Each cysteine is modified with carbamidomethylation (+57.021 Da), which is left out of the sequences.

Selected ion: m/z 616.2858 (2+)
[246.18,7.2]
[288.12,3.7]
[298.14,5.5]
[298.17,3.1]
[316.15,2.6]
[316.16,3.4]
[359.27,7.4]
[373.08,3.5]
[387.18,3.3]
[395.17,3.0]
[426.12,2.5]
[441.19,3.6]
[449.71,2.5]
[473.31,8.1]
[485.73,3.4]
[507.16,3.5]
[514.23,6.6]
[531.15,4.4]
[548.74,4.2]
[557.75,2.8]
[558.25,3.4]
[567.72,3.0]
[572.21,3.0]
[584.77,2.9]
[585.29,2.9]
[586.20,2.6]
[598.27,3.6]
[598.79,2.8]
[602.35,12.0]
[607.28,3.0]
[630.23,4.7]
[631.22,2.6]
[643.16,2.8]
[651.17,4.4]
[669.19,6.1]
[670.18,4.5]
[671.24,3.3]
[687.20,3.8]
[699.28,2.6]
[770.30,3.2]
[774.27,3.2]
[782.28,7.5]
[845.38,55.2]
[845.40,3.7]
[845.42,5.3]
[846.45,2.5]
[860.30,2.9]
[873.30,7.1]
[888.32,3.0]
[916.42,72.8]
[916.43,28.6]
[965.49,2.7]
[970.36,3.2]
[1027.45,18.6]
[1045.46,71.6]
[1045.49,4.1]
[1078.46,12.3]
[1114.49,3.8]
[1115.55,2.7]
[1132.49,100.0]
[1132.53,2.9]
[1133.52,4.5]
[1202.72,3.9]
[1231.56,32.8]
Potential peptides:
1. VSEAY(ph)ENLVK (confidence 99%)
Mods: phosphorylation on Y5
Molecular formula: C51H83N12O21P
Theoretical neutral mass: 1230.5533 Da
Bonds covered: 8 of 9
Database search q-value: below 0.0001
From protein: Angiomotin (AMOT, Q4VCS5)
Taxon: Homo sapiens
What each peak is:
- 246.18: y2
- 288.12: int. SEA
- 298.14: b3-H2O
- 316.15: b3
- 359.27: y3
- 373.08: int. Y(ph)E
- 387.18: b4
- 449.71: y7-H2O 2+
- 473.31: y4
- 514.23: y8-H2O 2+
- 531.15: int. SEAY(ph)
- 557.75: y9-H2O 2+
- 558.25: y9-NH3 2+
- 602.35: y5
- 607.28: precursor-H2O 2+
- 845.38: y6
- 873.30: b7
- 916.42: y7
- 1027.45: y8-H2O
- 1045.46: y8
- 1114.49: y9-H2O
- 1132.49: y9
- 1231.56: precursor

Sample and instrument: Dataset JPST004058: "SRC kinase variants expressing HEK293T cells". Organism(s): Homo sapiens. The proteins underwent trypsin digestion.